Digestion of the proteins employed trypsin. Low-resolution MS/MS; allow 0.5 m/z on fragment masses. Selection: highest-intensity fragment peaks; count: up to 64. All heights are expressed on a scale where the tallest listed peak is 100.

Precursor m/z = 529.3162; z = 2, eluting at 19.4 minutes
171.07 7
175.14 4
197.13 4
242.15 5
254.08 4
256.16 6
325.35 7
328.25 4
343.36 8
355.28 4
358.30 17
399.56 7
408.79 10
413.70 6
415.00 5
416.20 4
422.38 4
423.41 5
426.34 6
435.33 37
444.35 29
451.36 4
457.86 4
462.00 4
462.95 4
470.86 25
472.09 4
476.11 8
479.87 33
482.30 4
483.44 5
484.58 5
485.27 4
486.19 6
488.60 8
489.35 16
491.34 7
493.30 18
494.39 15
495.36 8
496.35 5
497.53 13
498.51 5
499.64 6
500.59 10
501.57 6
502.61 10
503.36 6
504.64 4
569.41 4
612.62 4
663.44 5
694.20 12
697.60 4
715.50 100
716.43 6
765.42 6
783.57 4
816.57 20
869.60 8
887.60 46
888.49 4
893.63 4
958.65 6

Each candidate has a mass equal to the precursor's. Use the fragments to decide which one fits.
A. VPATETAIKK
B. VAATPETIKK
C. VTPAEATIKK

Option B, VAATPETIKK.

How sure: near certain
Ion assignments: y4 489.35 | y6 715.50 | y6²⁺ 358.30 | y7 816.57 | y7²⁺ 408.79 | y8 887.60 | y8²⁺ 444.35 | y9 958.65 | y9²⁺ 479.87 | b3 242.15 | b4 343.36 | b6 569.41 | b8 783.57 | y8-H2O 869.60 | y8-H2O²⁺ 435.33 | y9-H2O²⁺ 470.86 | b4-H2O 325.35 | b5-H2O 422.38 | b8-H2O 765.42 | b9-H2O 893.63 | y6 M+1 716.43 | y8 M+1 888.49